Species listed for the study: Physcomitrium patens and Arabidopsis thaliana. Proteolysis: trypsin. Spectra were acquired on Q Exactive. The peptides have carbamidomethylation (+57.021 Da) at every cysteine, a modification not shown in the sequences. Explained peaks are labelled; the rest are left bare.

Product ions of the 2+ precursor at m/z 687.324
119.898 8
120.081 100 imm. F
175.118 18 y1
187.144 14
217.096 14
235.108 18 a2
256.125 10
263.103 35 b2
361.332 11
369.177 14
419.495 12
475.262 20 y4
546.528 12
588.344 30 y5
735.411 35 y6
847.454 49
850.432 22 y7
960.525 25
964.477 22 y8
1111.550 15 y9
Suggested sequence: FDFNDFLAQTR - 90%
Calculated monoisotopic mass: 1372.6412 Da
Explained intensity: 65%
Bond coverage: 7 of 10
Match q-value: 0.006
Source protein: signal-recognition-particle GTPase (LOC112286118, A9RGM4)
Residues: 452-462
Protein's organism: Physcomitrium patens
Neutral mass: 1372.633 Da
Residues whose order the peaks leave open: F1-D2, A8-T10